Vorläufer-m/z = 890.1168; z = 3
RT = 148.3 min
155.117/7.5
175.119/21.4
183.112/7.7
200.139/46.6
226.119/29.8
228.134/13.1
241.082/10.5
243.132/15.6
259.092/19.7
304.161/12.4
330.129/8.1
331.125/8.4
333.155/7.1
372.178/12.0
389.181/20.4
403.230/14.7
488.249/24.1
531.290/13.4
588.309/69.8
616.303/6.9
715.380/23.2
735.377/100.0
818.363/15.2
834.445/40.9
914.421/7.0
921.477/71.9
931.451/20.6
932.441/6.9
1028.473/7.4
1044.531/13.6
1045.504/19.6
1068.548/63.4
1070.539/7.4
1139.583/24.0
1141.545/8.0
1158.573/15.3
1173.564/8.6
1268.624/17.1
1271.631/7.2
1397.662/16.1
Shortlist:
  NLPQYVSNELLEEAFSVFGQVER (confidence 98%)
PTMs: none
Chemical formula: C120H182N30O39
Backbone bonds with an ion: 16 of 22
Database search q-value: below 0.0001
Residues whose order the peaks leave open: N1-L2, P3-Y5, S7-L10
Peak assignments: 175.12 is y1, 200.14 is a2, 226.12 is int PQ, 228.13 is b2, 241.08 is int EE-H2O, 243.13 is int EL, 259.09 is int EE, 304.16 is y2, 330.13 is int EEA, 331.13 is int SNE, 333.16 is int FGQ, 372.18 is int LEE, 389.18 is int PQY, 403.23 is y3, 488.25 is int PQYV, 531.29 is y4, 588.31 is y5, 616.30 is b5, 715.38 is b6, 735.38 is y6, 834.45 is y7, 921.48 is y8, 1028.47 is b9-NH3, 1068.55 is y9, 1139.58 is y10, 1141.55 is b10-NH3, 1158.57 is b10, 1268.62 is y11, 1397.66 is y12

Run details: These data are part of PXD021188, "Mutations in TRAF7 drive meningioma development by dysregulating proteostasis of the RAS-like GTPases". Material from Homo sapiens was analysed. Sample conditions: material: primary meningeal cells; extract: tryptic digest, total proteome. The digesting enzyme was trypsin. For these measurements the instrument was Q Exactive HF.